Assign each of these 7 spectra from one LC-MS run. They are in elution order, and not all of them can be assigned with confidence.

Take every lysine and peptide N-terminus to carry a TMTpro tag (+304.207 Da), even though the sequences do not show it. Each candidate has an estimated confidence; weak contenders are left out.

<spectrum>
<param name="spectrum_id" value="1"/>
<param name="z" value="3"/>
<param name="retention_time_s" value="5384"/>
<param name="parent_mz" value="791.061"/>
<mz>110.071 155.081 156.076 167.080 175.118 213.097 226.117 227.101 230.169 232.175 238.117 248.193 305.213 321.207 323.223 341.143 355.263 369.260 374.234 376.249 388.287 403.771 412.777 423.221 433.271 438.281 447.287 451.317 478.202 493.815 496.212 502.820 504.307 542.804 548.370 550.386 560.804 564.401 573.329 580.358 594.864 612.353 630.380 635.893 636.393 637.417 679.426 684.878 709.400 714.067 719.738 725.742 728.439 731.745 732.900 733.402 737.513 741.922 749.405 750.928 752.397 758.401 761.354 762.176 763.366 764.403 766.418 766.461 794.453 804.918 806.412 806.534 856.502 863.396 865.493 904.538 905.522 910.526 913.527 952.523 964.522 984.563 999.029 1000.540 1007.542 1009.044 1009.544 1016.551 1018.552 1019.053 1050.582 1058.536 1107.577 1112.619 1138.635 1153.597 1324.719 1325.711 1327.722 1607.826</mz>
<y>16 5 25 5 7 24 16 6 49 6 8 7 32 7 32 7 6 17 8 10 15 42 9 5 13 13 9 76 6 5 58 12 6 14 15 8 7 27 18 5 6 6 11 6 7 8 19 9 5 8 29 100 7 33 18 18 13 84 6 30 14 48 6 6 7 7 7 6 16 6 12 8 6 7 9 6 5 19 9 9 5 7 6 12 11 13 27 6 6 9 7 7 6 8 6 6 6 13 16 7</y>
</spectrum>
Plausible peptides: {"KS(ph)S(ph)FSNSADDIK": "moderate", "KS(ph)SFS(ph)NSADDIK": "very low"}
Observed mass: 2370.161 Da
Annotated peaks under the best match:
| m/z | ion |
|---|---|
| 305.213 | cleaved tag |
| 369.260 | b1²⁺ |
| 403.771 | b2-H3PO4²⁺ |
| 451.317 | y1 |
| 560.804 | b4-H3PO4²⁺ |
| 564.401 | y2 |
| 679.426 | y3 |
| 737.513 | b1 |
| 758.401 | p-H3PO4³⁺ |
| 794.453 | y4 |
| 806.534 | b2-H3PO4 |
| 865.493 | y5 |
| 952.523 | y6 |
| 1153.597 | y8 |

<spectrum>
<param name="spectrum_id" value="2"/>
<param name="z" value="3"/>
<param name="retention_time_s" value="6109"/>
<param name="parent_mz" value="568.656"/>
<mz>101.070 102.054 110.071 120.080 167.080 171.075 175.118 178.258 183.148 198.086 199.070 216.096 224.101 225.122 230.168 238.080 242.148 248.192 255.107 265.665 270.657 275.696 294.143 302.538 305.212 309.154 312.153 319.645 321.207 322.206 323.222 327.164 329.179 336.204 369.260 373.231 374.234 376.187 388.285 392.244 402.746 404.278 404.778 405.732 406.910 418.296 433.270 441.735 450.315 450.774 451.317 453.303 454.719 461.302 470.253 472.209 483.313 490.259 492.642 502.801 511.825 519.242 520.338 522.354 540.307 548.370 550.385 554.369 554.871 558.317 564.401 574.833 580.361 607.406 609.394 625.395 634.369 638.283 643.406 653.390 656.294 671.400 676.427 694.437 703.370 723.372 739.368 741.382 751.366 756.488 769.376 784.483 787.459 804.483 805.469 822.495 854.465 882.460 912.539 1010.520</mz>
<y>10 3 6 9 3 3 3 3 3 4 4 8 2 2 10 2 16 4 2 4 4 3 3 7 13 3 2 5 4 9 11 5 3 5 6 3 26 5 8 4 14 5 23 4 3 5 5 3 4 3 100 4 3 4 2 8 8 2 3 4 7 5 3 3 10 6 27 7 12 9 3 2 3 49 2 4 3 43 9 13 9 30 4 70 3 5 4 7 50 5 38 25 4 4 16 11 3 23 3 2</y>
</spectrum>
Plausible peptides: {"S(ph)PSLLQSGVK": "very high"}
Mods: phosphorylation on S1; Theoretical neutral mass: 1702.9516 Da; Share of listed intensity explained: 62%; Backbone bonds with an ion: 8 of 9; Observed mass: 1702.946 Da; Order not shown by the fragments: P2-S3
Annotated peaks:
| m/z | ion |
|---|---|
| 101.070 | imm. Q |
| 198.086 | int. QS-H2O |
| 216.096 | int. QS |
| 242.148 | int. LQ |
| 275.696 | y2²⁺ |
| 305.212 | cleaved tag |
| 329.179 | int. LQS |
| 402.746 | y5-H2O²⁺ |
| 451.317 | y1 |
| 472.209 | b1 |
| 550.385 | y2 |
| 558.317 | b3-H3PO4 |
| 607.406 | y3 |
| 638.283 | b3-H2O |
| 656.294 | b3 |
| 671.400 | b4-H3PO4 |
| 676.427 | y4-H2O |
| 694.437 | y4 |
| 741.382 | a4 |
| 751.366 | b4-H2O |
| 769.376 | b4 |
| 784.483 | b5-H3PO4 |
| 804.483 | y5-H2O |
| 805.469 | y5-NH3 |
| 822.495 | y5 |
| 854.465 | a5 |
| 882.460 | b5 |
| 912.539 | b6-H3PO4 |
| 1010.520 | b6 |

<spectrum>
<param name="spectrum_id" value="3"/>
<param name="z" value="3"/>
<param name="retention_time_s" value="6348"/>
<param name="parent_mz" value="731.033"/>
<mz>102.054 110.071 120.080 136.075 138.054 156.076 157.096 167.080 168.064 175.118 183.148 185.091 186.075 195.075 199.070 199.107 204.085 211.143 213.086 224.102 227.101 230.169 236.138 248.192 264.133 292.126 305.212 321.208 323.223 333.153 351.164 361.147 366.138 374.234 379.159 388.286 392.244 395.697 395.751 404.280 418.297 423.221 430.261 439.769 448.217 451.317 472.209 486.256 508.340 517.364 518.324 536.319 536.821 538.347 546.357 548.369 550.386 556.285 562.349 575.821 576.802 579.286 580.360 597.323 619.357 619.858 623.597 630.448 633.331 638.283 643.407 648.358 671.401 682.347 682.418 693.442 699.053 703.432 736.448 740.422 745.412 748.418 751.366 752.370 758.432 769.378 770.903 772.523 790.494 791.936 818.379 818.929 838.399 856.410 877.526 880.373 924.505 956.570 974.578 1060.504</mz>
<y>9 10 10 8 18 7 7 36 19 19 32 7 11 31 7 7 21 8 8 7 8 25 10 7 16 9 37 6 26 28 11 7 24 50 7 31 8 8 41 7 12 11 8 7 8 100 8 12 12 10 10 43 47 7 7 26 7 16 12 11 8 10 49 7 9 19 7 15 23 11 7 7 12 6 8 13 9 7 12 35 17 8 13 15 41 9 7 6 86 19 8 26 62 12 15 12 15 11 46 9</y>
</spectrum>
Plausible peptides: {"S(ph)PSLSPS(ph)PPSPIEK": "very high"}
Mods: phosphorylation on S1 and phosphorylation on S7; Theoretical neutral mass: 2190.0872 Da; Share of listed intensity explained: 40%; Backbone bonds with an ion: 10 of 13; Observed mass: 2190.077 Da; Order not shown by the fragments: P2-L4, P6-S7
Annotated peaks:
| m/z | ion |
|---|---|
| 102.054 | imm. E |
| 305.212 | cleaved tag |
| 395.751 | y4²⁺ |
| 430.261 | y5-H2O²⁺ |
| 451.317 | y1 |
| 472.209 | b1 |
| 536.319 | y7²⁺ |
| 536.821 | y7²⁺ iso1 |
| 562.349 | y2-H2O |
| 580.360 | y2 |
| 619.357 | y9-H3PO4²⁺ |
| 638.283 | b3-H2O |
| 671.401 | b4-H3PO4 |
| 693.442 | y3 |
| 751.366 | b4-H2O |
| 758.432 | b5-H3PO4 |
| 769.378 | b4 |
| 790.494 | y4 |
| 838.399 | b5-H2O |
| 856.410 | b5 |
| 877.526 | y5 |
| 956.570 | y6-H2O |
| 974.578 | y6 |

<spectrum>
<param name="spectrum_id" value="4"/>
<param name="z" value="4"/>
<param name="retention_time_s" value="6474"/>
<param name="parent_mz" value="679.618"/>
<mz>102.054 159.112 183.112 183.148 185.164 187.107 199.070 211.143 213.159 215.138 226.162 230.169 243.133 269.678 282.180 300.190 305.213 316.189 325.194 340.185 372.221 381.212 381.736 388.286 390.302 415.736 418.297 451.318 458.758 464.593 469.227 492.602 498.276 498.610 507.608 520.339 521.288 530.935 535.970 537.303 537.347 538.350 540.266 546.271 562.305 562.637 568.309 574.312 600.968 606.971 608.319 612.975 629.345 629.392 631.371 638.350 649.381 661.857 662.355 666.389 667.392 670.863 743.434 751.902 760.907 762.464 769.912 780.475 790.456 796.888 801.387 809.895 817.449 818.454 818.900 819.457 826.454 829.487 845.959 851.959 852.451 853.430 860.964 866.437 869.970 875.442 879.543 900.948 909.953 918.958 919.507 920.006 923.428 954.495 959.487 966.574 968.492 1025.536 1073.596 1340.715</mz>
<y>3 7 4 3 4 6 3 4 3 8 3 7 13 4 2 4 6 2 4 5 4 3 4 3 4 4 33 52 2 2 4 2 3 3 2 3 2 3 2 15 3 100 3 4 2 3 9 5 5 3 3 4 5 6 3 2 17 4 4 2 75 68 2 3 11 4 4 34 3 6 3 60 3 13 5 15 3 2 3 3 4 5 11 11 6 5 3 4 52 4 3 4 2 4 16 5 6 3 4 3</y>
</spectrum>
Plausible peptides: {"LPNNSSRPST(ph)PTISVLESK": "high"}
Mods: phosphorylation on T10; Theoretical neutral mass: 2714.4501 Da; Share of listed intensity explained: 75%; Backbone bonds with an ion: 12 of 18; Observed mass: 2714.443 Da; Order not shown by the fragments: P2-N3, S5-R7, P8-S9, T10-T12
Annotated peaks:
| m/z | ion |
|---|---|
| 102.054 | imm. E |
| 159.112 | int. SV-CO |
| 185.164 | int. VL-CO |
| 187.107 | int. SV |
| 213.159 | int. VL |
| 215.138 | int. TI |
| 226.162 | y1²⁺ |
| 243.133 | int. LE |
| 269.678 | y2²⁺ |
| 282.180 | int. ISV-H2O |
| 300.190 | int. ISV |
| 305.213 | cleaved tag |
| 325.194 | y3-H2O²⁺ |
| 381.736 | y4-H2O²⁺ |
| 390.302 | a1 |
| 418.297 | b1 |
| 451.318 | y1 |
| 520.339 | y2-H2O |
| 537.303 | b7²⁺ |
| 538.350 | y2 |
| 629.345 | b9²⁺ |
| 629.392 | b3 |
| 649.381 | y3-H2O |
| 667.392 | y3 |
| 670.863 | b10-H3PO4²⁺ |
| 743.434 | b4 |
| 762.464 | y4-H2O |
| 769.912 | b12-H3PO4²⁺ |
| 780.475 | y4 |
| 809.895 | b12-H2O²⁺ |
| 818.900 | b12²⁺ |
| 826.454 | b13-H3PO4²⁺ |
| 866.437 | b13-H2O²⁺ |
| 869.970 | b14-H3PO4²⁺ |
| 875.442 | b13²⁺ |
| 879.543 | y5 |
| 909.953 | b14-H2O²⁺ |
| 918.958 | b14²⁺ |
| 919.507 | b15-H3PO4²⁺ |
| 920.006 | b15-H3PO4²⁺ iso1 |
| 959.487 | b15-H2O²⁺ |
| 966.574 | y6 |
| 968.492 | b15²⁺ |
| 1073.596 | b7 |
| 1340.715 | b10-H3PO4 |

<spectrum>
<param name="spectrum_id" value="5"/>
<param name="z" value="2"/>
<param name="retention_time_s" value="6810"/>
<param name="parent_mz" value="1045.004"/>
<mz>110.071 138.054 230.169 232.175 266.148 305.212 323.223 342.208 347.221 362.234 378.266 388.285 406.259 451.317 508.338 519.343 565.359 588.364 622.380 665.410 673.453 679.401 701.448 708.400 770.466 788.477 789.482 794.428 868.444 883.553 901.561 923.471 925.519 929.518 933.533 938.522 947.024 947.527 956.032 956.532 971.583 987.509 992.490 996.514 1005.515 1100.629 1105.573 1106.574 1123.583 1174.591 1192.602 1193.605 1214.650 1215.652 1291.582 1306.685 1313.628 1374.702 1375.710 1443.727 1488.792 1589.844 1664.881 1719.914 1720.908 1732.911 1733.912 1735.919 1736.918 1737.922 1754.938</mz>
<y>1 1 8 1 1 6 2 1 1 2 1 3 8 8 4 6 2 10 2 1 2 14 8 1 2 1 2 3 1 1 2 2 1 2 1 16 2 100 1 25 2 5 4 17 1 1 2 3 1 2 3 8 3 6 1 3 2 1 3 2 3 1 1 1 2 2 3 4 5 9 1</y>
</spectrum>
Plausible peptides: {"TLS(ph)ISLS(ph)EDGGGGK": "very high"}
Mods: phosphorylation on S3 and phosphorylation on S7; Theoretical neutral mass: 2088.0038 Da; Share of listed intensity explained: 25%; Backbone bonds with an ion: 9 of 13; Observed mass: 2087.993 Da; Order not shown by the fragments: S3-S7
Annotated peaks:
| m/z | ion |
|---|---|
| 305.212 | cleaved tag |
| 378.266 | a1 |
| 406.259 | b1 |
| 451.317 | y1 |
| 508.338 | y2 |
| 519.343 | b2 |
| 565.359 | y3 |
| 588.364 | b3-H3PO4 |
| 622.380 | y4 |
| 679.401 | y5 |
| 701.448 | b4-H3PO4 |
| 788.477 | b5-H3PO4 |
| 794.428 | y6 |
| 868.444 | b5-H2O |
| 901.561 | b6-H3PO4 |
| 923.471 | y7 |
| 992.490 | y8-H3PO4 |
| 1105.573 | y9-H3PO4 |
| 1106.574 | y9-H3PO4 iso1 |
| 1192.602 | y10-H3PO4 |

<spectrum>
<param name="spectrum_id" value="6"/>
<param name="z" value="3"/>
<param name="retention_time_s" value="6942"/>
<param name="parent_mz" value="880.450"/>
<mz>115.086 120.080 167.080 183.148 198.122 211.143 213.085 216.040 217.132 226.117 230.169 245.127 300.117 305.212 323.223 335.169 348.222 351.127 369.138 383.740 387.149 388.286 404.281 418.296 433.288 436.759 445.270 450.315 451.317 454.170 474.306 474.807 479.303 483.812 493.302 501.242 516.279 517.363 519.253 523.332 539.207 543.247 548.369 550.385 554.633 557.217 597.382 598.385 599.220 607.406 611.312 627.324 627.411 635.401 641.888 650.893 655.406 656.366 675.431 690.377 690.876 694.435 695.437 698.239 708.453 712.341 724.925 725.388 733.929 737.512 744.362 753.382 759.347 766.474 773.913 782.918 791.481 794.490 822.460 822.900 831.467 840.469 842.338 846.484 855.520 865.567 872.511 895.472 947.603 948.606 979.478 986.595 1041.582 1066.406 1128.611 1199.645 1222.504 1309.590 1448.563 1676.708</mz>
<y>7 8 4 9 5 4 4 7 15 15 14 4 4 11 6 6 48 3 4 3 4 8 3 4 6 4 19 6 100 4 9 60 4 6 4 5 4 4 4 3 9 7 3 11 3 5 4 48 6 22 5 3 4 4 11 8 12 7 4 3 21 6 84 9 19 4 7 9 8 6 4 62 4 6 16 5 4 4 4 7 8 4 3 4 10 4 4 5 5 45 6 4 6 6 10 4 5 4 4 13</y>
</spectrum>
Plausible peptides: {"GT(ph)PIPDSSSTLASGEFTGVK": "very high"}
Mods: phosphorylation on T2; Theoretical neutral mass: 2638.3388 Da; Share of listed intensity explained: 30%; Backbone bonds with an ion: 10 of 19; Observed mass: 2638.328 Da; Order not shown by the fragments: G1-T2, P3-I4, P5-L11, G14-E15
Annotated peaks:
| m/z | ion |
|---|---|
| 120.080 | imm. F |
| 300.117 | int. PDS |
| 305.212 | cleaved tag |
| 387.149 | int. PDSS |
| 445.270 | b2-H3PO4 |
| 451.317 | y1 |
| 543.247 | b2 |
| 550.385 | y2 |
| 607.406 | y3 |
| 655.406 | b4-H3PO4 |
| 708.453 | y4 |
| 725.388 | a4 |
| 753.382 | b4 |
| 855.520 | y5 |
| 1041.582 | y7 |
| 1128.611 | y8 |
| 1199.645 | y9 |
| 1309.590 | b10-H2O |

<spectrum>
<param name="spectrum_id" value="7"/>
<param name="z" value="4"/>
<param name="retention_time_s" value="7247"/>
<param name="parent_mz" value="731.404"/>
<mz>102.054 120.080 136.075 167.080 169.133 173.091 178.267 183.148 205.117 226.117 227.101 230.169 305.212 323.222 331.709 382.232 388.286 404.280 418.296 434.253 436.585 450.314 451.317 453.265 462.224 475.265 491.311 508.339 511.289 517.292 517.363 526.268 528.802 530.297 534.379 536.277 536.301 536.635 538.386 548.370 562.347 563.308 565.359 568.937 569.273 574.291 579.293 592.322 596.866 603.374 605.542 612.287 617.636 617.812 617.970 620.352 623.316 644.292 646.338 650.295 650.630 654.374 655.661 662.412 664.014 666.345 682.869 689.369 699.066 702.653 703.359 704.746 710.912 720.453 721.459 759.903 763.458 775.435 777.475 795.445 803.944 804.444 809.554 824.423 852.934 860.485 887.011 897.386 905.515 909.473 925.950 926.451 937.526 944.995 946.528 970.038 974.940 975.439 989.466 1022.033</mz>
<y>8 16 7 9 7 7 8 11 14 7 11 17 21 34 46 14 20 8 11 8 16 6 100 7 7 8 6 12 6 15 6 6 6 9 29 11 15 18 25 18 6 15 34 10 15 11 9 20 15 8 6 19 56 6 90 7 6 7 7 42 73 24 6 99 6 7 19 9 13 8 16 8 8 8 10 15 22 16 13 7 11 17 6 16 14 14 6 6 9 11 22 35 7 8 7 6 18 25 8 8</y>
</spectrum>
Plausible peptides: {"VSES(ph)EGKLEGLATAVTPNK": "high"}
Mods: phosphorylation on S4; Theoretical neutral mass: 2921.5933 Da; Share of listed intensity explained: 34%; Backbone bonds with an ion: 13 of 18; Observed mass: 2921.587 Da; Order not shown by the fragments: S4-K7, T13-V15
Annotated peaks:
| m/z | ion |
|---|---|
| 102.054 | imm. E |
| 305.212 | cleaved tag |
| 331.709 | y3²⁺ |
| 382.232 | y4²⁺ |
| 404.280 | b1 |
| 451.317 | y1 |
| 491.311 | b2 |
| 565.359 | y2 |
| 620.352 | b3 |
| 654.374 | b7-H3PO4²⁺ |
| 662.412 | y3 |
| 689.369 | b4-H3PO4 |
| 703.359 | b7²⁺ |
| 710.912 | b8-H3PO4²⁺ |
| 759.903 | b8²⁺ |
| 763.458 | y4 |
| 775.435 | b9-H3PO4²⁺ |
| 803.944 | b10-H3PO4²⁺ |
| 804.444 | b10-H3PO4²⁺ iso1 |
| 824.423 | b9²⁺ |
| 852.934 | b10²⁺ |
| 860.485 | b11-H3PO4²⁺ |
| 909.473 | b11²⁺ |
| 944.995 | b12²⁺ |
| 946.528 | b13-H3PO4²⁺ |
| 1022.033 | b14-H2O²⁺ |

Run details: TMT-labelled peptides enriched for phosphopeptides (pS/pT/pY), fractionated, analysed by LC-MS with a 180 min gradient. Experimental condition: fraction: 5. Protein cleavage by trypsin. The technique used to fragment the peptides was HCD.